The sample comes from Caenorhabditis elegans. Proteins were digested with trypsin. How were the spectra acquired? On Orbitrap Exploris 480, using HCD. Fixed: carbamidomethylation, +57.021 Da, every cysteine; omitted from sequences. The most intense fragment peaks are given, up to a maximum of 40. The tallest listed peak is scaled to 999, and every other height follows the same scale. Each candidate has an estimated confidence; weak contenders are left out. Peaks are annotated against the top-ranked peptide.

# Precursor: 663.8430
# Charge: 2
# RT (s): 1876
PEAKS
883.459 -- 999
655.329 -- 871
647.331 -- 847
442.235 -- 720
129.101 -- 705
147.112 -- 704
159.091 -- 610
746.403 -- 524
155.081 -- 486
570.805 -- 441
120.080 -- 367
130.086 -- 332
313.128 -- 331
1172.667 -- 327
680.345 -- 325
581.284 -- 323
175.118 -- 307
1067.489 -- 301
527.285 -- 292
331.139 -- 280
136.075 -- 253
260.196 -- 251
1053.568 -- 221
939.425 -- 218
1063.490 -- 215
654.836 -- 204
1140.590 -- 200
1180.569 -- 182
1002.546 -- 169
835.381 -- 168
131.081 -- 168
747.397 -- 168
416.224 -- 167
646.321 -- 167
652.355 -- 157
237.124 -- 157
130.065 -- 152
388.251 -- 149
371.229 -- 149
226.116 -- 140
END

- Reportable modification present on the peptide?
  The answer is no.

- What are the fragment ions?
  y1-H2O	129.101
y1-NH3	130.086
y1	147.112
imm. W	159.091
y2	260.196
b3-H2O	313.128
b3	331.139
y3-NH3	371.229
y3	388.251
y8^2	442.235
y10^2	527.285
y11^2	570.805
b5	581.284
y6	647.331
a6	652.355
precursor-H2O^2	654.836
precursor-NH3^2	655.329
b6	680.345
y7	746.403
y8	883.459
b9	939.425
y10	1053.568
b10	1067.489
y11	1140.590
b11	1180.569

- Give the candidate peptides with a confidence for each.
  WSGIHVSGDQLK (prob. 99%)

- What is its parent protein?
  Protein phosphatase fem-2 (fem-2, P49594), residues 158 to 169.